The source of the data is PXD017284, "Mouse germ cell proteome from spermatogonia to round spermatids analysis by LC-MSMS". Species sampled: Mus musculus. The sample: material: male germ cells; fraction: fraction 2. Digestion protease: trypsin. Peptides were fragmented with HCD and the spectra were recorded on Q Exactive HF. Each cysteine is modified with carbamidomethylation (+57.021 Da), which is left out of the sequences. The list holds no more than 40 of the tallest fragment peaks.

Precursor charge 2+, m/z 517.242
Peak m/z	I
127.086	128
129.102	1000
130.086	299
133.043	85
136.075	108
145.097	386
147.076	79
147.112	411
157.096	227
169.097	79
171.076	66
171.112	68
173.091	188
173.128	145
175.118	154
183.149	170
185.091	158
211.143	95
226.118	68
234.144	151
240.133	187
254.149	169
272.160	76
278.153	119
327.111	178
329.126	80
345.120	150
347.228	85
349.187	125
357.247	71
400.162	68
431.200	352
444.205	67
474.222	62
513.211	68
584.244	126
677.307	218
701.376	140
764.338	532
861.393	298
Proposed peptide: ATPSCPAAMK (confident, 99%)
Mods: only the fixed ones; Chemical formula: C42H72N12O14S2; Matched intensity: 74%; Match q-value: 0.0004; Organism: Mus musculus
Annotation: 129.102 (y1-H2O); 130.086 (y1-NH3); 133.043 (imm C(cam)); 145.097 (a2); 147.112 (y1); 157.096 (internal PS-CO); 169.097 (internal PA); 173.091 (b2); 185.091 (internal PS); 240.133 (internal PAA); 278.153 (y2); 327.111 (internal PSC-H2O); 329.126 (internal CPA); 345.120 (internal PSC); 349.187 (y3); 400.162 (internal CPAA); 431.200 (y8 2+); 513.211 (internal PSCPA); 584.244 (internal PSCPAA); 677.307 (y6); 764.338 (y7); 861.393 (y8)